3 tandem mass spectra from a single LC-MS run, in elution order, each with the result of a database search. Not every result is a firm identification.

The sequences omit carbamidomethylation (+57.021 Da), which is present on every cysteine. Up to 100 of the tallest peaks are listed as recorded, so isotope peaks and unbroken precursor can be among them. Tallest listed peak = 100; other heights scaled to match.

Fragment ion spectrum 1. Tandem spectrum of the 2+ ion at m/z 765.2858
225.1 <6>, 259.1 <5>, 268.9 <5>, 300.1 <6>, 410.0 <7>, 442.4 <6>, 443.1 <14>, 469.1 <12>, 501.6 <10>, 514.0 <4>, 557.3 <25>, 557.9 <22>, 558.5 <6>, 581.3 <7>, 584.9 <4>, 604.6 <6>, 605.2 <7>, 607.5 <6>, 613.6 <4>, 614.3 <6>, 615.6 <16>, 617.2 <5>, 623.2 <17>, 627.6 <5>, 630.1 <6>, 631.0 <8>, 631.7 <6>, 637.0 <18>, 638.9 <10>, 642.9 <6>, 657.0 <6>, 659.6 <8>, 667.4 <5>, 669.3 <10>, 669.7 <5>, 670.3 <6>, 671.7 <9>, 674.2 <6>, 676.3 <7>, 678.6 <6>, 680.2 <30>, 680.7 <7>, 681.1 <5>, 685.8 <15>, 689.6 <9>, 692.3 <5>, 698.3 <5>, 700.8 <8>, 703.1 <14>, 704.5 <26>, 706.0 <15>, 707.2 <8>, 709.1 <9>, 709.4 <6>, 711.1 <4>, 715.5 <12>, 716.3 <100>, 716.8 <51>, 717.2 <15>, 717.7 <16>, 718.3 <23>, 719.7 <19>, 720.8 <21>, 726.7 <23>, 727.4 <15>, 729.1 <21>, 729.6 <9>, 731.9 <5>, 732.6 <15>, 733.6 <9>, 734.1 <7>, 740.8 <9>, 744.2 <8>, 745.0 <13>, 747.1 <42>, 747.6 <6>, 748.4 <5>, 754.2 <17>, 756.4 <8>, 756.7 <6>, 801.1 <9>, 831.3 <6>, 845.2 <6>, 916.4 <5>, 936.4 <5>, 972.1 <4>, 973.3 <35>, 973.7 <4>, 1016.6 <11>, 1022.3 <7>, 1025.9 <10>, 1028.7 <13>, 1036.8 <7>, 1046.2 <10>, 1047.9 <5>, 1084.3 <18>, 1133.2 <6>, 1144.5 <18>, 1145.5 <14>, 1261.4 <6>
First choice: AVEEQGDDQDS(ph)EK, probability 99%
Chemical formula: C56H89N16O32P
Matched intensity: 25%
Protein match: Heterogeneous nuclear ribonucleoprotein U-like protein 2 (Hnrnpul2, Q00PI9)
Organism: Mus musculus
Neutral mass: 1528.557 Da
Fragment ions: 300.1 = b3 | 443.1 = y3 | 557.9 = y4 | 615.6 = y10^2 | 680.2 = y11^2 | 703.1 = y6-H3PO4 | 711.1 = b7-H2O | 716.3 = precursor-H3PO4^2 | 729.1 = b7 | 729.6 = y12^2 | 756.4 = precursor-H2O^2 | 801.1 = y6 | 973.3 = y8 | 1261.4 = y11-H3PO4

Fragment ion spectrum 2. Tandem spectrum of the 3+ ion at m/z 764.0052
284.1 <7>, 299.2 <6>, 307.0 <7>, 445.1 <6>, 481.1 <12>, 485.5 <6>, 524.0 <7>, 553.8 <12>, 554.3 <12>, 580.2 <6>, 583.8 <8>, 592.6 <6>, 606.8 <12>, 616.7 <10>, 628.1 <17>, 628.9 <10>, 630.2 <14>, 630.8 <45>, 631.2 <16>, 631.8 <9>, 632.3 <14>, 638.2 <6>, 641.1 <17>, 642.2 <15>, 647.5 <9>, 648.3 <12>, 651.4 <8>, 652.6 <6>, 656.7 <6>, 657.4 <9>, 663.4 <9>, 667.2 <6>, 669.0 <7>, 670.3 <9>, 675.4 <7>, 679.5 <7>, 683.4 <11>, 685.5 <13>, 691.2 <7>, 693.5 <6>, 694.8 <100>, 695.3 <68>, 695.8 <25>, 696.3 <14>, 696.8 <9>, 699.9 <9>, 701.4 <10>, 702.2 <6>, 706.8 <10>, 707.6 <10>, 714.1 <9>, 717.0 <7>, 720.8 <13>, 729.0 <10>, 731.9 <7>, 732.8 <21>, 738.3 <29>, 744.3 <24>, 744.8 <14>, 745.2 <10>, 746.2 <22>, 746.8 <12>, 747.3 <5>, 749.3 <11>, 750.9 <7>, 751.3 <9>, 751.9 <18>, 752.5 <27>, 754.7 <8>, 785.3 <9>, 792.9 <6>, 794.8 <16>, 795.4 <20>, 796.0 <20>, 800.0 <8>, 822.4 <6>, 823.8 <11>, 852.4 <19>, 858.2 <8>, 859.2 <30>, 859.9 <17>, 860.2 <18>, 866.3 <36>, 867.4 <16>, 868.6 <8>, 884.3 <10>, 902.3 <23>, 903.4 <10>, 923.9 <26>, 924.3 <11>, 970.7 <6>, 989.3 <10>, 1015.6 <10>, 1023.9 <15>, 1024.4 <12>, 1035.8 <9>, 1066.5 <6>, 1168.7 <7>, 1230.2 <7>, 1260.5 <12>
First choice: EDAEEQTVKPGPEEAMSEEGK, probability 95%
Chemical formula: C93H148N24O41S
Matched intensity: 23%
Protein match: Microtubule-associated protein 1A (Map1a, Q9QYR6)
Organism: Mus musculus
Neutral mass: 2288.994 Da
Fragment ions: 445.1 = b4 | 553.8 = y10^2 | 583.8 = b11-H2O^2 | 630.8 = y12^2 | 694.8 = y13^2 | 744.3 = y14^2 | 751.3 = y7 | 785.3 = b7-H2O | 794.8 = y15^2 | 859.2 = y16^2 | 884.3 = b8-H2O | 902.3 = b8 | 903.4 = b8 M+1 | 1260.5 = y12

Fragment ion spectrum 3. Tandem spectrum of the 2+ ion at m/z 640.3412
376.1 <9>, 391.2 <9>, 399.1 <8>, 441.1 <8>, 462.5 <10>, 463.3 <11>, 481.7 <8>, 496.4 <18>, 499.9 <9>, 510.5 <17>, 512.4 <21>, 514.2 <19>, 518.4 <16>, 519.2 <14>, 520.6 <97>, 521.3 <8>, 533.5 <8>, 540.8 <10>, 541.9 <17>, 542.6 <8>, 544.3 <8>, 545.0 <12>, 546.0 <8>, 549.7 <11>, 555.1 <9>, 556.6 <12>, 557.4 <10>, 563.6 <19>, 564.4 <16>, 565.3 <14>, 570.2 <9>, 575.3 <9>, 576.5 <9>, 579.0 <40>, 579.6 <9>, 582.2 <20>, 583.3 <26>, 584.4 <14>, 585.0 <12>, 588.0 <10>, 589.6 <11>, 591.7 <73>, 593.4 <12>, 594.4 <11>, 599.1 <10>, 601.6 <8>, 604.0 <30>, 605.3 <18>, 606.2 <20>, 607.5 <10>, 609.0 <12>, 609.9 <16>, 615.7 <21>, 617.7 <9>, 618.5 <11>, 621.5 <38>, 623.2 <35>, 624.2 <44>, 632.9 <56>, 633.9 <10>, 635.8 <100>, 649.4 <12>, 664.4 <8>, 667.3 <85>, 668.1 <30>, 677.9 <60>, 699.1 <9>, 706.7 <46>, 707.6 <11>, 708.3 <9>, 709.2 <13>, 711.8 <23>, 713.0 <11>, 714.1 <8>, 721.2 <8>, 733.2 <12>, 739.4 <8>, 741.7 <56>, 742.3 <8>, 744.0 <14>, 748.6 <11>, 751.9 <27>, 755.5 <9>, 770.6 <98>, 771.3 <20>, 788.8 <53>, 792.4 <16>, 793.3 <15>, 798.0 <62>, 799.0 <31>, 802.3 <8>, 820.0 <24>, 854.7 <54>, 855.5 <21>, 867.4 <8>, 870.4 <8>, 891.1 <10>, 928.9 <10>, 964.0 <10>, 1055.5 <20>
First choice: no confident match
Neutral mass: 1278.668 Da

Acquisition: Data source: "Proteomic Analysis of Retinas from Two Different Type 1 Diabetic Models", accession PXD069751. Organism: Mus musculus. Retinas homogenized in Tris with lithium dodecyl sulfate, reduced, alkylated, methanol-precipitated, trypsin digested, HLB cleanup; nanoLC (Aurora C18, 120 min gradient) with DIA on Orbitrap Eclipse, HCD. Sample conditions: material: retina. Digestion of the proteins employed trypsin. Setup: Orbitrap Eclipse, CID. Fragments were measured at unit resolution, so match them within 0.5 m/z.